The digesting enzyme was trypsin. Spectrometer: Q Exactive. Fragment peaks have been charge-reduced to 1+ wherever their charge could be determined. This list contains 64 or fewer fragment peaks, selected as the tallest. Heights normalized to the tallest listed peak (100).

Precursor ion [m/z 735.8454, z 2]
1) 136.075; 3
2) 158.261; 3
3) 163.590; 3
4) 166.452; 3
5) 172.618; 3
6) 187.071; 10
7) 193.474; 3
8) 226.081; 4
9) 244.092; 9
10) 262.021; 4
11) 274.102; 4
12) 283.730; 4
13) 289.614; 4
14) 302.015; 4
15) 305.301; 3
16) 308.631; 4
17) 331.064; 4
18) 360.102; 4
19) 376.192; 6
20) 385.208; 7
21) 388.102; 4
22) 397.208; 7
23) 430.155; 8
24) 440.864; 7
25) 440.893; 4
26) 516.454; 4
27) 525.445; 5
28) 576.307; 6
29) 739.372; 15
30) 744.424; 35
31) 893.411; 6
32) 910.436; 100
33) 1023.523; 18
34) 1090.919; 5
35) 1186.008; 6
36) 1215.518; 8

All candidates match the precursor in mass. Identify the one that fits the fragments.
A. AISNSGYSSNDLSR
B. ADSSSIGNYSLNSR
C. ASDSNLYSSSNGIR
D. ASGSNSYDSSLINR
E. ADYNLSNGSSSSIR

Option B.

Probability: 0.99
Assigned peaks: immonium Y 136.075, b2 187.071, b3 274.102, y3 376.192, b5-H2O 430.155, y5 576.307, y6 739.372, y8-NH3 893.411, y8 910.436, y9 1023.523